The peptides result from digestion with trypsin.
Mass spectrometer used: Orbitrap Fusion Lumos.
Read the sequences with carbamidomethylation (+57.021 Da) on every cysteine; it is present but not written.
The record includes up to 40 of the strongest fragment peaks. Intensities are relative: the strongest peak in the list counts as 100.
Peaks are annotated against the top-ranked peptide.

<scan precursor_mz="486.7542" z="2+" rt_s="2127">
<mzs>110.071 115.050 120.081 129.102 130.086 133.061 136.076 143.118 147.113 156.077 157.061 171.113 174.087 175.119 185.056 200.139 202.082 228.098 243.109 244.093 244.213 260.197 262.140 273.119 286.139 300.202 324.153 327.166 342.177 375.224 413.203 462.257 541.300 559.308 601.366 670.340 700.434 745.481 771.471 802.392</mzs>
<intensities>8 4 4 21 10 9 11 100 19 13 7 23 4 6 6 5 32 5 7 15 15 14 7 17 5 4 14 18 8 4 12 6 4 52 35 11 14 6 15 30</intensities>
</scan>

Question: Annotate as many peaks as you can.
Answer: y1 (147.113); y2 (262.140); y3 (375.224); y4 (462.257); y5 (559.308); y7 (802.392); b2 (171.113); b3 (286.139); y1-H2O (129.102); y1-NH3 (130.086); y5-H2O (541.300); y6-NH3 (670.340); a2 (143.118); internal DQ (244.093); internal PSLD (413.203)

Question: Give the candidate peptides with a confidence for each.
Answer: GIDQPSLDK
Reliability: 99%
Alternative assignments: nothing close
Likely also present: SNAVGNAVLK (2+), giving b2 (202.082); y2 (260.197); b3 (273.119); y6 (601.366); y7 (700.434); y8 (771.471)